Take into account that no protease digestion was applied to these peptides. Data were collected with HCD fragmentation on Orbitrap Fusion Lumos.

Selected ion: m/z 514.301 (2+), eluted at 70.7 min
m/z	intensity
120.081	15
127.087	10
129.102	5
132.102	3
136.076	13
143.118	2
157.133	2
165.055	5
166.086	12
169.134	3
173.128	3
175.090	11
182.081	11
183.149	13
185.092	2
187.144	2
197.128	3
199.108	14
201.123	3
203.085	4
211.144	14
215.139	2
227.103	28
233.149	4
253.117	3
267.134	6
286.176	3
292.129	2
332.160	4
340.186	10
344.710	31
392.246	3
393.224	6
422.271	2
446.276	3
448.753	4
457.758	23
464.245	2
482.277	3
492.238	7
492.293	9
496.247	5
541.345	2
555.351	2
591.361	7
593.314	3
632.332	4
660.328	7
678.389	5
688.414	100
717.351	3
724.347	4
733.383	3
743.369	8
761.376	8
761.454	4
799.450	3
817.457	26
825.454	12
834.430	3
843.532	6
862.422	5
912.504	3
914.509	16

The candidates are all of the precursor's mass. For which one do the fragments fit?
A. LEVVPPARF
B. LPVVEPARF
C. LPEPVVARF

C - LPEPVVARF. How many b and y ions does each candidate match? 4 for A, 6 for B and 11 for C.

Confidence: 0.99
Explained peaks:
y1 166.086
y3 393.224
y4 492.293
y5 591.361
y6 688.414
y6^2 344.710
y7 817.457
y8 914.509
y8^2 457.758
b2 211.144
b3 340.186
y7-H2O 799.450
y8-H2O^2 448.753
a2 183.149
internal PV-CO 169.134
internal PV 197.128
internal PE-CO 199.108
internal PE 227.103
immonium F 120.081